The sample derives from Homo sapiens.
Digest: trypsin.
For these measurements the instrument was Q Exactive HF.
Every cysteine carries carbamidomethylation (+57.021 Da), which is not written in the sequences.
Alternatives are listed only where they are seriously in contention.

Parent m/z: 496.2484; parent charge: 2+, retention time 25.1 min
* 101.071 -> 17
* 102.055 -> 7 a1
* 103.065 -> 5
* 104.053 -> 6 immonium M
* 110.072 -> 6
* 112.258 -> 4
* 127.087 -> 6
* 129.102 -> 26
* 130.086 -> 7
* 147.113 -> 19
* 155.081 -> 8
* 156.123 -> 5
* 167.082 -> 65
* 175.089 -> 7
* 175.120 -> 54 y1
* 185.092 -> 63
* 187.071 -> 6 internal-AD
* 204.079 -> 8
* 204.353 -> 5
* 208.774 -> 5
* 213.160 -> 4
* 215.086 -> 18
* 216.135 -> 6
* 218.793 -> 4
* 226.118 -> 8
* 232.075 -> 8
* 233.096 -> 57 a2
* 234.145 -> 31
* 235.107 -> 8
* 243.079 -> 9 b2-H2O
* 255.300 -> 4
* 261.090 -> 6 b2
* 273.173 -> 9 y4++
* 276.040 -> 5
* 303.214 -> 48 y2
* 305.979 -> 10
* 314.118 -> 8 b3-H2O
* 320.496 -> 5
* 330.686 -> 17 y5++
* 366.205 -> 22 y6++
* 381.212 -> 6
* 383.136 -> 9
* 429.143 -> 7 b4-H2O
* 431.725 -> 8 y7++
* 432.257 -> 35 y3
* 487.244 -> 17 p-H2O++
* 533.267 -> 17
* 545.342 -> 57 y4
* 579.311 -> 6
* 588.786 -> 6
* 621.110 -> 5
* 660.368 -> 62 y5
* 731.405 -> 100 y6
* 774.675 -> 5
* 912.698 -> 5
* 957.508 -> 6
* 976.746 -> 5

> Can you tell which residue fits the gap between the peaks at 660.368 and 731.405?
A difference of 71.037 is observed; it matches alanine (A), residue mass 71.037.

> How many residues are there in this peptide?
Peptide length = 8 residues.

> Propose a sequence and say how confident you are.
EMADLEKR (prob. 0.99)

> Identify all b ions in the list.
b2.